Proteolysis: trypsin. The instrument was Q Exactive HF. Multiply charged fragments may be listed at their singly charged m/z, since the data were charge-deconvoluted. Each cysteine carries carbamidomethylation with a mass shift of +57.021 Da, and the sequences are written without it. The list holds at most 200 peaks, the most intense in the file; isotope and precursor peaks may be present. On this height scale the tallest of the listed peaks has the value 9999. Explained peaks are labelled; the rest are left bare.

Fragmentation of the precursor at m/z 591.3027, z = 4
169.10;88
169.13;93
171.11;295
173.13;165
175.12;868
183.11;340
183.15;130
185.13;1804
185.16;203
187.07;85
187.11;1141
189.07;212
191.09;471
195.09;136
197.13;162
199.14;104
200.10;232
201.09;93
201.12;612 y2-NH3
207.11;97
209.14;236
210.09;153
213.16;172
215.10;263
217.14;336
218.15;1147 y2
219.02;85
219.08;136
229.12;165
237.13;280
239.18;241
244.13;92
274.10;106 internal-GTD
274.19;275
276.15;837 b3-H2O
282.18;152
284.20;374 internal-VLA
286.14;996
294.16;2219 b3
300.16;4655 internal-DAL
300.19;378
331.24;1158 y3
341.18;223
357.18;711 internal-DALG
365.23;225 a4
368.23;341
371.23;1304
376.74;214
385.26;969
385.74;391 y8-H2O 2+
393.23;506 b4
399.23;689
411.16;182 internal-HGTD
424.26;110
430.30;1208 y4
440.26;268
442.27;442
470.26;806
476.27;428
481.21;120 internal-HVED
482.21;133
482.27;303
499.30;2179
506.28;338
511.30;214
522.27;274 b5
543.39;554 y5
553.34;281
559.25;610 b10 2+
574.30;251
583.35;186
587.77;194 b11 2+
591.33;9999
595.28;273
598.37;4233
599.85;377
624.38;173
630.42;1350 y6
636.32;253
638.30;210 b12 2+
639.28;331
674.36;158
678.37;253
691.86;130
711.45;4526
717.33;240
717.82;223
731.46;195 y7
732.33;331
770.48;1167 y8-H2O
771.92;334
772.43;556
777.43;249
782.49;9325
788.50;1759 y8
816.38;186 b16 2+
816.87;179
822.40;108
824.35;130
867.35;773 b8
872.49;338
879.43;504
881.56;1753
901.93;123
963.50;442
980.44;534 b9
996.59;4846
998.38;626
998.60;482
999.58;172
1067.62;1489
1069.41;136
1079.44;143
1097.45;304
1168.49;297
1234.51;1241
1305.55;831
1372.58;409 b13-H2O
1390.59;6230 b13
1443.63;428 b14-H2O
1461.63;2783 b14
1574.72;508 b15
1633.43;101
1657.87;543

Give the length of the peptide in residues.
Number of residues: 23.

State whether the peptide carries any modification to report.
Nope.

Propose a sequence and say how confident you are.
  GVHVEDDDLHGTDALGTSLVLAK, probability 99%